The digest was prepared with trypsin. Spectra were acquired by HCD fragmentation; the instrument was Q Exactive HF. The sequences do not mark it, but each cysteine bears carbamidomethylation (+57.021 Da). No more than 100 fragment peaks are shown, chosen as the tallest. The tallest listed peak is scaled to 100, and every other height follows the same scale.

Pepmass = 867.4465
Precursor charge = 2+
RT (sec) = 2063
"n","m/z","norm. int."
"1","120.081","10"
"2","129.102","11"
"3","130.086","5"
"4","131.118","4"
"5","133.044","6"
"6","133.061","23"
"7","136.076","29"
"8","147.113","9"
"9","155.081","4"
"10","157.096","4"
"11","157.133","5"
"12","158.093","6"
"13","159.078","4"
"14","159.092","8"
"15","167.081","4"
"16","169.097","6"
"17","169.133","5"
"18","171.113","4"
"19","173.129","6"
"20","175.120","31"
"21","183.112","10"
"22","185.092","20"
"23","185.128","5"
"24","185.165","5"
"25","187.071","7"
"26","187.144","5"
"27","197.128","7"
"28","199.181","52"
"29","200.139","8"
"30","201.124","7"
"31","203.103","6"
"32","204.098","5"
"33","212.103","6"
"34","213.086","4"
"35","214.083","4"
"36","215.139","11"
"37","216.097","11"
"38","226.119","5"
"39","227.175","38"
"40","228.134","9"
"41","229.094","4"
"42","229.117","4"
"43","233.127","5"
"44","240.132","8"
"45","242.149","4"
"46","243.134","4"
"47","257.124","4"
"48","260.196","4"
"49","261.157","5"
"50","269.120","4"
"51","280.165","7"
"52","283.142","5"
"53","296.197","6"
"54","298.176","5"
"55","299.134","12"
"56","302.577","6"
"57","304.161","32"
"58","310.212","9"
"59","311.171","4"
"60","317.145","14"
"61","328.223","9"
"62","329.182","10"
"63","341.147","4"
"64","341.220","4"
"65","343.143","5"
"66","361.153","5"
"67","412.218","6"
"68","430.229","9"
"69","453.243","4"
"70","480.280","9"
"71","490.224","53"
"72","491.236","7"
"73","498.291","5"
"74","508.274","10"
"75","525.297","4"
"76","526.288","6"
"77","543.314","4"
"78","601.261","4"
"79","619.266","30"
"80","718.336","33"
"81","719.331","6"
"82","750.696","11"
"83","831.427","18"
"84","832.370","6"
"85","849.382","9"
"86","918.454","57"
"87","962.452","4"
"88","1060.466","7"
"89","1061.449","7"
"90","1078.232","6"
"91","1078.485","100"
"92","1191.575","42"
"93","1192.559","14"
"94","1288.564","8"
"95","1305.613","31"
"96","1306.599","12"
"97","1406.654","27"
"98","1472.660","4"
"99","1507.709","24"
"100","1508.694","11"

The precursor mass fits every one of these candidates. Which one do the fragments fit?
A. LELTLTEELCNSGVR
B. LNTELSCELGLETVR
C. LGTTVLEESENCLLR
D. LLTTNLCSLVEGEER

Option: D; peptide: LLTTNLCSLVEGEER. Matching the b and y ions to the spectrum gives 2 for A, 3 for B, 2 for C and 15 for D.

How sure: 90%
Interpreted peaks: 133.044 (C(cam) immonium); 158.093 (y(1)-NH3); 159.078 (int. EG-CO); 173.129 (int. SL-CO); 175.120 (y(1)); 183.112 (int. SL-H2O); 185.092 (int. TT-H2O); 187.071 (int. EG); 187.144 (int. LT-CO); 197.128 (int. LT-H2O); 199.181 (a(2)); 200.139 (int. NL-CO); 201.124 (int. SL); 203.103 (int. TT); 215.139 (int. LT); 216.097 (int. TN); 227.175 (b(2)); 228.134 (int. NL); 229.117 (int. VE); 299.134 (int. TTN-H2O); 304.161 (y(2)); 310.212 (b(3)-H2O); 311.171 (int. TNL-H2O); 317.145 (int. TTN); 328.223 (b(3)); 329.182 (int. TNL); 343.143 (int. LCS-H2O); 361.153 (int. LCS); 430.229 (int. LTTN); 490.224 (y(4)); 526.288 (b(5)-NH3); 543.314 (b(5)); 601.261 (y(5)-H2O); 619.266 (y(5)); 718.336 (y(6)); 831.427 (y(7)); 918.454 (y(8)); 1060.466 (y(9)-H2O); 1061.449 (y(9)-NH3); 1078.485 (y(9)); 1191.575 (y(10)); 1305.613 (y(11)); 1406.654 (y(12)); 1507.709 (y(13))